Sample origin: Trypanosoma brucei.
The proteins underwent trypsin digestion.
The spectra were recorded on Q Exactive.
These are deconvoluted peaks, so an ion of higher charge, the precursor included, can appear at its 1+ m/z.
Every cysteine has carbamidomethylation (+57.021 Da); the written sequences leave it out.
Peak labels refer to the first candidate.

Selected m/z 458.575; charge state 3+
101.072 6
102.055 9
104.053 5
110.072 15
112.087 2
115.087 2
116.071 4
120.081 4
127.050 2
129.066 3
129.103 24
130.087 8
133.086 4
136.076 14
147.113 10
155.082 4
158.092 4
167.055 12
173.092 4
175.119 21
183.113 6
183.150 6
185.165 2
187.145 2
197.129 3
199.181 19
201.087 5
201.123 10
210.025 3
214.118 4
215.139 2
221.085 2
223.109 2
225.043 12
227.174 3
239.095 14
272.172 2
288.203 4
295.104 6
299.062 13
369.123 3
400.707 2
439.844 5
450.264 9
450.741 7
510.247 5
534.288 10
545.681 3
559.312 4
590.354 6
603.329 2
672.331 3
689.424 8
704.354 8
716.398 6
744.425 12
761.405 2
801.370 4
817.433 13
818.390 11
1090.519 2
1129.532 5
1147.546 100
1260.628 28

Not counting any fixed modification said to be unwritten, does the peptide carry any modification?
No reportable modification.

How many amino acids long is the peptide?
Residue count: 13.

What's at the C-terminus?
Arginine, written R.

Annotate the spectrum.
175.119 -> y1 | 272.172 -> y2 | 817.433 -> y7 | 510.247 -> y9^2+ | 1090.519 -> y10 | 1147.546 -> y11 | 1260.628 -> y12 | 227.174 -> b2 | 158.092 -> y1-17 | 400.707 -> y7-17^2+ | 1129.532 -> y11-18 | 199.181 -> a2 | 101.072 -> immonium Q | 112.087 -> immonium R-17

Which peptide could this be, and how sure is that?
  ILGASDQSSSRPR (0.99)

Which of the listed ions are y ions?
y1, y2, y7, y9, y10, y11 and y12.

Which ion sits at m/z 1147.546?
For m/z 1147.546, the assignment is y11: the last 11 residues (GASDQSSSRPR), charge 1+.

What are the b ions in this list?
b2.